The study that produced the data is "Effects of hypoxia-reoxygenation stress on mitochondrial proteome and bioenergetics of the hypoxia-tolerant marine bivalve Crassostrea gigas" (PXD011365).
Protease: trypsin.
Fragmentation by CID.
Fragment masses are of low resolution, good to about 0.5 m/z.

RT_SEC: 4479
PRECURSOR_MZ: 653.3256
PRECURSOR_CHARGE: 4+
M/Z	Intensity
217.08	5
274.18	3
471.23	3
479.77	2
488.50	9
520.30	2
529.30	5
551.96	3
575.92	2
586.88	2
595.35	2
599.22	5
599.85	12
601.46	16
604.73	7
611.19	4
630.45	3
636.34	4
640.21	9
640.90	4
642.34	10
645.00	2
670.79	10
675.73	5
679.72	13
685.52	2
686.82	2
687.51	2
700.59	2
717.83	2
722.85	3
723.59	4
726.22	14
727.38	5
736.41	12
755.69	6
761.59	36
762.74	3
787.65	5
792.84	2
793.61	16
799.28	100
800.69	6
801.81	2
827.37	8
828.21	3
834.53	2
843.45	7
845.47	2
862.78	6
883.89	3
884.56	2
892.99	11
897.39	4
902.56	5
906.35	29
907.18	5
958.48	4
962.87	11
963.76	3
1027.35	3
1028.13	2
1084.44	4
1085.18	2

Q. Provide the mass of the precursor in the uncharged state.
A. That works out to 2609.273 Da: (m/z − 1.00728) × 4.

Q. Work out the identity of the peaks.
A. {"y11²⁺": 726.22, "y12²⁺ +A": 761.59, "y13²⁺ +M": 827.37, "y15²⁺ +SA": 906.35, "y16²⁺ +I": 962.87, "y16³⁺": 642.34, "b2 +SE": 217.08, "b9": 958.48}

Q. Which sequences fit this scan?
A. SELNNEISAMATEIENLKEYRR
Reliability: almost certain
Next best: none found

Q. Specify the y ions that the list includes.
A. y11, y12, y13, y15 and y16.

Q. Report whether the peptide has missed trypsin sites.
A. missed=2; after K18 and R21.

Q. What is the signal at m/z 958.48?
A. The peak at m/z 958.48 comes from b9, that is, the first 9 residues (SELNNEISA), charge 1+.